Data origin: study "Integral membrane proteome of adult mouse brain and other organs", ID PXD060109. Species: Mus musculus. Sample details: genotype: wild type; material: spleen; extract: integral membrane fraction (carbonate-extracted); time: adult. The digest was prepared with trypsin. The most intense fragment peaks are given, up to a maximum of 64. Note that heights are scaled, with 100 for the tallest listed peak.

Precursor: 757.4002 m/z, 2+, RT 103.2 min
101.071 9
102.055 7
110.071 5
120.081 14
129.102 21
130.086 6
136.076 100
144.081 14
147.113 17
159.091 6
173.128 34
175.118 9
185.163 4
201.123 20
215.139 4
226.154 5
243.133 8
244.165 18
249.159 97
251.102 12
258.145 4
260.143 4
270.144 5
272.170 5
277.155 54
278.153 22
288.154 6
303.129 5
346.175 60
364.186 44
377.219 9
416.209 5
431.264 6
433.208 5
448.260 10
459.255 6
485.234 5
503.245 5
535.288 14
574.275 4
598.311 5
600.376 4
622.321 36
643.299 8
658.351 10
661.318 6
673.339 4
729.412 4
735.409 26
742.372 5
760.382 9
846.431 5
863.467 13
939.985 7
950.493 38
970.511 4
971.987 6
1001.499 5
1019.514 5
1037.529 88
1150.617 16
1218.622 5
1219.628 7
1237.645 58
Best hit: LYSISSQLSSAVMK
Reliability: 0.99
Modified residues: none; Elemental formula: C66H112N16O22S; Theoretical neutral mass: 1512.7858 Da; Mass error: +0.0 ppm; Explained intensity: 81%; Cleavages seen: 12 of 13; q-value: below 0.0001; Protein match: Pro-interleukin-16 (Il16, O54824); Position in protein: 980-993
Assigned peaks:
mz,ion
101.071,immonium Q
129.102,y(1)-H2O
130.086,y(1)-NH3
136.076,immonium Y
147.113,y(1)
173.128,int SI-CO
201.123,int SI
249.159,a(2)
251.102,int YS
258.145,int SAV
260.143,y(2)-H2O
270.144,int SIS-H2O
277.155,b(2)
278.153,y(2)
288.154,int SIS
303.129,int SSQ
346.175,b(3)-H2O
364.186,b(3)
377.219,y(3)
448.260,y(4)
459.255,b(4)-H2O
535.288,y(5)
622.321,y(6)
735.409,y(7)
846.431,y(8)-NH3
863.467,y(8)
950.493,y(9)
1019.514,y(10)-H2O
1037.529,y(10)
1150.617,y(11)
1218.622,b(12)-H2O
1219.628,b(12)-NH3
1237.645,y(12)